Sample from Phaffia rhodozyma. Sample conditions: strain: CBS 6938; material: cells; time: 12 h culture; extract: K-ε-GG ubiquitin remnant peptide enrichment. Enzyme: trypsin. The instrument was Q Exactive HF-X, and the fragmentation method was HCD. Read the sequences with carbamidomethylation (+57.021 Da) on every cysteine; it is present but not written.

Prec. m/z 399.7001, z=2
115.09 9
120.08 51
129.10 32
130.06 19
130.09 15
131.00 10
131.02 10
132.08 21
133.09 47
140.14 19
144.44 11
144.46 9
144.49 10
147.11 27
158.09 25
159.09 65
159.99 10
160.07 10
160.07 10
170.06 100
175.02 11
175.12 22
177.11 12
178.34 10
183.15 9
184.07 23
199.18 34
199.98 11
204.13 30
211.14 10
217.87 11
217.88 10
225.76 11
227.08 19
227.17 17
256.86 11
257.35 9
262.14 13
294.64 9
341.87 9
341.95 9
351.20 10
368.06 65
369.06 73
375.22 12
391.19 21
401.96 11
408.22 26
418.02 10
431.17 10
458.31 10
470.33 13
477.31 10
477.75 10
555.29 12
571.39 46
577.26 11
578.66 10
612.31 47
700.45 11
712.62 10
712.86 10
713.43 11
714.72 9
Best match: WGFGFGK
Confidence: almost certain
Mods: none
Monoisotopic mass: 797.3861 Da
Mass error: -0.5 ppm
Cleavages seen: 6 of 6
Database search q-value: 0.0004
From protein: Rac GTPase-activating protein BCR/ABR (A0A0F7SQ11)
Organism: Phaffia rhodozyma
Residues the ladder does not order: none
Peak identities:
- 120.08: F immonium
- 129.10: y1-H2O
- 130.09: y1-NH3
- 147.11: y1
- 159.09: W immonium
- 204.13: y2
- 351.20: y3
- 391.19: precursor-NH3++
- 408.22: y4
- 555.29: y5
- 577.26: b5-H2O
- 612.31: y6